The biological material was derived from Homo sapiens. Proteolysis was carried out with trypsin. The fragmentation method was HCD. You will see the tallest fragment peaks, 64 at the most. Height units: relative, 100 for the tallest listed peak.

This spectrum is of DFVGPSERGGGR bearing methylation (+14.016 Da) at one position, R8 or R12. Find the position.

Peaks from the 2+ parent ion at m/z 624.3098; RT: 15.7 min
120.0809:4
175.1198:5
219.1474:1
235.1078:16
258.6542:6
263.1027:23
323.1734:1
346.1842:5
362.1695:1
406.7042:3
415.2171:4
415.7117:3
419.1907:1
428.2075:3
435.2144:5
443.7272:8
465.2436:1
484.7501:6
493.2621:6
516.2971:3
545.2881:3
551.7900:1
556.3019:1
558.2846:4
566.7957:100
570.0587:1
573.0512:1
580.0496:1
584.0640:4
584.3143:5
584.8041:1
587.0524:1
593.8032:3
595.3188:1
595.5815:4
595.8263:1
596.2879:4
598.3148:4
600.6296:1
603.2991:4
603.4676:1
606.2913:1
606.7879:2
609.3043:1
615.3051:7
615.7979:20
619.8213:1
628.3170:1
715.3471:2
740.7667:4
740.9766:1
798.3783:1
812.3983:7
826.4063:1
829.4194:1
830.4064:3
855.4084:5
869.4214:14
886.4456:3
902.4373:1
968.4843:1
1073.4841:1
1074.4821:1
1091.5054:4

y1 at 175.1198, y4 at 346.1842 and b8 at 902.4373 can be explained by R8 but not by R12. The site turns out to be R8: DFVGPSER(+14.02)GGGR.

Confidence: secure, 99%
Fragment ions: 120.08: imm. F; 175.12: y1; 235.11: a2; 263.10: b2; 323.17: y6²⁺; 346.18: y4; 362.17: b3; 406.70: y8-NH3²⁺; 415.22: y8²⁺; 419.19: b4; 435.21: y9-NH3²⁺; 443.73: y9²⁺; 484.75: y10-NH3²⁺; 493.26: y10²⁺; 516.30: y5; 558.28: y11-NH3²⁺; 566.80: y11²⁺; 615.31: parent-H2O²⁺; 615.80: parent-NH3²⁺; 628.32: y6-NH3; 715.35: y7-NH3; 812.40: y8-NH3; 829.42: y8; 869.42: y9-NH3; 886.45: y9; 902.44: b8; 968.48: y10-NH3; 1073.48: b11; 1074.48: b11 13C